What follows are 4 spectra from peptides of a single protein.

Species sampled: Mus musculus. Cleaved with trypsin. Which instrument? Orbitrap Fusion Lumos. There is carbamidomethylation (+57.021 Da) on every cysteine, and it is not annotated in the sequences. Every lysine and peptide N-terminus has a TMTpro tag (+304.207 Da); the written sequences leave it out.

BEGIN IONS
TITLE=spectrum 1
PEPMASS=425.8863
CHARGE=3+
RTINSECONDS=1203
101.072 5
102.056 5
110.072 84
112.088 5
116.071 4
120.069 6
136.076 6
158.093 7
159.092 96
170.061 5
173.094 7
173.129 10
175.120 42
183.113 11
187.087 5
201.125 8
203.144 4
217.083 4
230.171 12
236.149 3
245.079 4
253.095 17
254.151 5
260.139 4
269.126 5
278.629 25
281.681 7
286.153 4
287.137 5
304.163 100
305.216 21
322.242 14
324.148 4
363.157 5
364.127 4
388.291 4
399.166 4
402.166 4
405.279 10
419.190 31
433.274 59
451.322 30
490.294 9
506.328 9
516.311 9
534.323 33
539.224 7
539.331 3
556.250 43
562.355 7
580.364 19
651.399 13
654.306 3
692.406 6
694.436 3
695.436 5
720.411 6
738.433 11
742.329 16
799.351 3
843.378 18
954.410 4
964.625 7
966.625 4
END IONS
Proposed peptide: QTWHDER (high)
Assigned peaks: imm. Q at 101.072 | imm. E at 102.056 | imm. H at 110.072 | imm. R-NH3 at 112.088 | y1-NH3 at 158.093 | imm. W at 159.092 | y1 at 175.120 | internal-DE-CO at 217.083 | internal-DE at 245.079 | internal-HD at 253.095 | y4(2+) at 278.629 | y2-H2O at 286.153 | y2-NH3 at 287.137 | y2 at 304.163 | intact tag at 305.216 | internal-WH at 324.148 | y5-NH3(2+) at 363.157 | y3-NH3 at 402.166 | a1 at 405.279 | y3 at 419.190 | b1 at 433.274 | a2 at 506.328 | b2-H2O at 516.311 | b2 at 534.323 | y4-NH3 at 539.224 | y4 at 556.250 | a3 at 692.406 | y5 at 742.329 | y6 at 843.378

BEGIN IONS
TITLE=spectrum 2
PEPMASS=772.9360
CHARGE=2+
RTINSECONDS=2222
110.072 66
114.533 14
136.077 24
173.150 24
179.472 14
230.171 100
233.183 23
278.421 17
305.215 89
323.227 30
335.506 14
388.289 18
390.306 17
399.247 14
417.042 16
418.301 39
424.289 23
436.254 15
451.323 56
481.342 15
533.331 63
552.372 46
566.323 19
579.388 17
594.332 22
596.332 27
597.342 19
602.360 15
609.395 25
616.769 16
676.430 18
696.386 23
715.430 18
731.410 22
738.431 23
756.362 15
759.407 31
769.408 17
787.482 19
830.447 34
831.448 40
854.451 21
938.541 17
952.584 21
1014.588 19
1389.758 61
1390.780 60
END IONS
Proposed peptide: FGSYAYTK (high)
Assigned peaks: imm. Y at 136.077 | intact tag at 305.215 | a1 at 424.289 | y1 at 451.323 | y2 at 552.372 | b3 at 596.332 | y3 at 715.430 | a4 at 731.410 | b4 at 759.407 | b5 at 830.447

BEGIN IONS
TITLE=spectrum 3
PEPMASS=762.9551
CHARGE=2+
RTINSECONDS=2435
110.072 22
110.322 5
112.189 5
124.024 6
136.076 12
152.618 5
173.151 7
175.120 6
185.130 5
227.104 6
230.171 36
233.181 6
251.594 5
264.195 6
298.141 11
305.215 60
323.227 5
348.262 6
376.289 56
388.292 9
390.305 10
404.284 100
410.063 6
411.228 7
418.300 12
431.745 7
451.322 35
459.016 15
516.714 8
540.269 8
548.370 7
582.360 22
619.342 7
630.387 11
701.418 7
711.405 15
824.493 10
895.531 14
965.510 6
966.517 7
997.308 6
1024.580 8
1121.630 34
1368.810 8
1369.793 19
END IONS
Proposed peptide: VPEALEMK (high)
Assigned peaks: internal-AL at 185.130 | internal-PE at 227.104 | internal-PEA at 298.141 | intact tag at 305.215 | a1 at 376.289 | b1 at 404.284 | internal-PEAL at 411.228 | y1 at 451.322 | internal-PEALE at 540.269 | y2 at 582.360 | b3 at 630.387 | b4 at 701.418 | y3 at 711.405 | y4 at 824.493 | y5 at 895.531 | y6 at 1024.580 | y7 at 1121.630

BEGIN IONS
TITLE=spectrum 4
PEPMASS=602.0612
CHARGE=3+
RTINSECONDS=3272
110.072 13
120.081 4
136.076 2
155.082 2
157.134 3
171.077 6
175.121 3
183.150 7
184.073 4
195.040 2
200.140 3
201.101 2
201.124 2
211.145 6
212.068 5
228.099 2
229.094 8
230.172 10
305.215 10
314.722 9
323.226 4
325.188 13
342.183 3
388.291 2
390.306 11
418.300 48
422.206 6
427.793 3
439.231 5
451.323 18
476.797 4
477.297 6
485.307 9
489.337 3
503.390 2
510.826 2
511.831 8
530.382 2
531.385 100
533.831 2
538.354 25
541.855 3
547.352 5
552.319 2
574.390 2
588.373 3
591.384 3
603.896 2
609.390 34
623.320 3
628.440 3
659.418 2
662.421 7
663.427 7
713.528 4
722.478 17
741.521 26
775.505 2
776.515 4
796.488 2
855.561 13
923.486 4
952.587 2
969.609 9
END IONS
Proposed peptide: ILPLNNLLASK (high)
Assigned peaks: internal-LP-CO at 183.150 | internal-NN-CO at 201.101 | internal-LP at 211.145 | internal-NN at 229.094 | intact tag at 305.215 | internal-PLN at 325.188 | a1 at 390.306 | b1 at 418.300 | internal-PLNN at 439.231 | y1 at 451.323 | a2 at 503.390 | b2 at 531.385 | y2 at 538.354 | internal-PLNNL at 552.319 | y3-H2O at 591.384 | y3 at 609.390 | b3 at 628.440 | a4 at 713.528 | y4 at 722.478 | b4 at 741.521 | b5 at 855.561 | b6-NH3 at 952.587 | b6 at 969.609

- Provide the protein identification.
  Gamma-aminobutyric acid receptor subunit alpha-3 (Gabra3, P26049).

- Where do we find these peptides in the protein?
  QTWHDER (120-126), ILPLNNLLASK (135-145), FGSYAYTK (209-216), VPEALEMK (374-381).

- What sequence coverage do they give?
  34 of its 492 residues (7%).